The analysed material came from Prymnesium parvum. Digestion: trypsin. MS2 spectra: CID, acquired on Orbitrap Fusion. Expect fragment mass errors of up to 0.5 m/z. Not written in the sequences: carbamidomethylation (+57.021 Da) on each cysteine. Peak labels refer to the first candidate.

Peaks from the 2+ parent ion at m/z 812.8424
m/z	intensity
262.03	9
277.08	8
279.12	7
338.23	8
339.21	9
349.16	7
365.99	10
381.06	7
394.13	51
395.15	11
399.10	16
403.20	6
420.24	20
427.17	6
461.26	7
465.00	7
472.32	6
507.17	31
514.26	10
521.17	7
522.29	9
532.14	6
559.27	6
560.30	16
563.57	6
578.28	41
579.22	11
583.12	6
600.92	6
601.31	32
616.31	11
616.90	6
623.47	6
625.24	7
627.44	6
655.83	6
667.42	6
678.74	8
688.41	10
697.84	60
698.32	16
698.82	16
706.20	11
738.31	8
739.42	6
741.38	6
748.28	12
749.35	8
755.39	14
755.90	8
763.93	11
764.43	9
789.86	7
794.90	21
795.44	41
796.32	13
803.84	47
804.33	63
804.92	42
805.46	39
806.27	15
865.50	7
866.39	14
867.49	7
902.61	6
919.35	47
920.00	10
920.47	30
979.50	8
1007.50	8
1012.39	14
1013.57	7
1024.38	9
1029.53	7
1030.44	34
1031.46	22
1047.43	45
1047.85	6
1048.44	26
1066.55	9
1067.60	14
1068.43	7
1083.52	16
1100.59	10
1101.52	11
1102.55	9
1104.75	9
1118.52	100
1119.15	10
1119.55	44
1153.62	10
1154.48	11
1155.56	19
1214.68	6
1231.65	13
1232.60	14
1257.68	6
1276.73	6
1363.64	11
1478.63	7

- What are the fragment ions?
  {"y(2) +DK": 262.03, "y(3) +H": 399.10, "y(4) +D": 514.26, "y(5) +S": 601.31, "y(6) +F": 748.28, "y(7)^2+ +G": 403.20, "y(8) +N": 919.35, "y(9) +Q": 1047.43, "y(10) +A": 1118.52, "y(11) +L": 1231.65, "y(11)^2+": 616.31, "y(12)^2+ +Y": 697.84, "y(13)^2+ +D": 755.39, "b(3) +DDY": 394.13, "b(4) +L": 507.17, "b(5) +A": 578.28, "b(6) +Q": 706.20, "b(9) +NGF": 1024.38, "b(12) +SDH": 1363.64, "b(13) +D": 1478.63, "y(9)-H2O": 1029.53, "y(9)-NH3": 1030.44, "b(5)-H2O": 560.30, "b(9)-NH3": 1007.50, "a(10)": 1083.52, "precursor-H2O^2+": 804.33, "b(3) iso1": 395.15, "b(5) iso1": 579.22, "y(6) iso1": 749.35, "y(9)-NH3 iso1": 1031.46}

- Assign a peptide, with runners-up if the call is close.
  1. DDYLAQNGFSDHDK [99%]